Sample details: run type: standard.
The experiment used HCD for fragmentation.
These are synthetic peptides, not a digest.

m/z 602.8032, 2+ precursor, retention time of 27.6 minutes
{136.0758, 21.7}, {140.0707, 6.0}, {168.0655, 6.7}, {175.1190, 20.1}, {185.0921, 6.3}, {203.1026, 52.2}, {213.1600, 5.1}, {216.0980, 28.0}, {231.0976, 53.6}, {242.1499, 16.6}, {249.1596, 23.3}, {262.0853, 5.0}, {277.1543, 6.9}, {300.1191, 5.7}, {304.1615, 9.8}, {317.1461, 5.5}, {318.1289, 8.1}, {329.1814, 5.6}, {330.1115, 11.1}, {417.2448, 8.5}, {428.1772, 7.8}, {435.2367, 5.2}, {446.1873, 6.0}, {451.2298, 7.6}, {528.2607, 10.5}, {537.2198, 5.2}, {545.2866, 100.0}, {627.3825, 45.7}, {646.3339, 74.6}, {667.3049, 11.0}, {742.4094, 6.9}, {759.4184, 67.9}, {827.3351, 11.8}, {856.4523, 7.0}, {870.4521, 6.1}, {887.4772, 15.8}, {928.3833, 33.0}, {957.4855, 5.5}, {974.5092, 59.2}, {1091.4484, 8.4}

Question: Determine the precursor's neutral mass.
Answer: 1203.592 Da, where the mass equals 2 times (m/z − 1.00728).

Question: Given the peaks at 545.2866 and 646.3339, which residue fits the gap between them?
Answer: The step is 101.0473; threonine (T) has residue mass 101.0477 and matches it.

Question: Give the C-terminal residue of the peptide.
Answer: R, arginine.

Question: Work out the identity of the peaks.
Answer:
175.1190  y1 +R
545.2866  y4 +PC[+57.0215]I
646.3339  y5 +T
759.4184  y6 +L
887.4772  y7 +Q
974.5092  y8 +S
231.0976  b2 +TE
318.1289  b3 +S
446.1873  b4 +Q
528.2607  y4-NH3
870.4521  y7-NH3
435.2367  y7-H2O++
957.4855  y8-NH3
300.1191  b3-H2O
428.1772  b4-H2O
203.1026  a2
216.0980  internal-SQ
242.1499  internal-QL
329.1814  internal-SQL

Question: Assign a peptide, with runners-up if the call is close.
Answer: TESQLTPC[+57.0215]IR
Match probability: 0.99

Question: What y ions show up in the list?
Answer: y1, y4, y5, y6, y7 and y8.